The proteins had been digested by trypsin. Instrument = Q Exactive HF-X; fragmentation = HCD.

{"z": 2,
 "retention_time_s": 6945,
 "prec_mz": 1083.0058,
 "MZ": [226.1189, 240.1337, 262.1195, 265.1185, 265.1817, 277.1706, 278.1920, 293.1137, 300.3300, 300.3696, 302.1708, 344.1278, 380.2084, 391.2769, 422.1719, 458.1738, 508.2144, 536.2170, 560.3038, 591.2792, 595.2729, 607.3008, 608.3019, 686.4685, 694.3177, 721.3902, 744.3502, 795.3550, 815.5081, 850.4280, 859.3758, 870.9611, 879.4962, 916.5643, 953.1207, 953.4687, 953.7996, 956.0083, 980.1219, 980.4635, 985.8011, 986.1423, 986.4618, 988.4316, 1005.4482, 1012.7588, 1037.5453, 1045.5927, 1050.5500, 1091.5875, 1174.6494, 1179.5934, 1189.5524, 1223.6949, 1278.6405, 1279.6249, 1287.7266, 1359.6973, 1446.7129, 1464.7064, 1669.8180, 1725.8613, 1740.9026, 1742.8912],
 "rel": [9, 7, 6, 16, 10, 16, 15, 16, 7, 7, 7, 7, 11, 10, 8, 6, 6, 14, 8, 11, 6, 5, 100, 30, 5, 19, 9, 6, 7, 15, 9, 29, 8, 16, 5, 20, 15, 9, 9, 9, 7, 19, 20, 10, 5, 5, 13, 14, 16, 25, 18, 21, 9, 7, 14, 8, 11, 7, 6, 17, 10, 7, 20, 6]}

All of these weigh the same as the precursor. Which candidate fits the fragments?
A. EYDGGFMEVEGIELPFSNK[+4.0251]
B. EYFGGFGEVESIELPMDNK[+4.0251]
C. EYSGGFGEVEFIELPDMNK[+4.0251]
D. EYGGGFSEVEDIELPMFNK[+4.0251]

Option B, EYFGGFGEVESIELPMDNK[+4.0251]. Number of matched b and y ions: 2 for A, 11 for B, 5 for C and 2 for D.

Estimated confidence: very strong, 99%
Peak assignments: y2 265.1817, y3 380.2084, y5 608.3019, y6 721.3902, y7 850.4280, y9 1050.5500, y10 1179.5934, y11 1278.6405, y13 1464.7064, y16 1725.8613, b2 293.1137, y5-NH3 591.2792, y13-H2O 1446.7129, b3-H2O 422.1719, b5-H2O 536.2170, a2 265.1185, int(FGG) 262.1195, int(PMD) 344.1278, int(PMDN) 458.1738